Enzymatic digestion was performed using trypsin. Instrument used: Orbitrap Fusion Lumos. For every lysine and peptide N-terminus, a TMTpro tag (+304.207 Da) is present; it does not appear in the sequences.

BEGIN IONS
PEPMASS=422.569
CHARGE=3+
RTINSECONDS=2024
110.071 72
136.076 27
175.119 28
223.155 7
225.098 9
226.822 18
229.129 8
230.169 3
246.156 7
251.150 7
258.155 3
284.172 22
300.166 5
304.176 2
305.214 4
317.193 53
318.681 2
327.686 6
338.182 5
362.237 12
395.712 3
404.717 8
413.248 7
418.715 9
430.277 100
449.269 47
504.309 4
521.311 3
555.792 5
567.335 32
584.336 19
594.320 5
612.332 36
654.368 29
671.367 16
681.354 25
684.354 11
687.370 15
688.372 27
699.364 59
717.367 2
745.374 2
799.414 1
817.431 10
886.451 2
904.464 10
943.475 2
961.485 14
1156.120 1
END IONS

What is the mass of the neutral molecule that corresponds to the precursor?
Evaluating 3 × (m/z − 1.00728) gives 1264.685 Da.

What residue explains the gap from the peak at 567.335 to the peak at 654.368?
The gap amounts to 87.033; the matching residue is serine (S) at residue mass 87.032.

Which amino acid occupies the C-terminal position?
Arginine, R.

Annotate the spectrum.
175.119: y1 +R; 246.156: y2 +A; 317.193: y3 +A; 430.277: y4 +L; 567.335: y5 +H; 284.172: y5^2+; 654.368: y6 +S; 327.686: y6^2+; 817.431: y7 +Y; 904.464: y8 +S; 362.237: b1 +G; 449.269: b2 +S; 612.332: b3 +Y; 699.364: b4 +S; 418.715: b5^2+ +H; 229.129: y2-17; 300.166: y3-17; 413.248: y4-17; 318.681: y6-18^2+; 799.414: y7-18; 886.451: y8-18; 594.320: b3-18; 681.354: b4-18; 584.336: a3; 671.367: a4; 223.155: internal-HL-28; 225.098: internal-SH; 251.150: internal-HL; 338.182: internal-SHL; 110.071: imm. H; 136.076: imm. Y; 305.214: cleaved tag

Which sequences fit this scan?
GSYSHLAAR [0.99]

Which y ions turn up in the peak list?
y1, y2, y3, y4, y5, y6, y7 and y8.

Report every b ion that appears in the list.
b1, b2, b3, b4 and b5.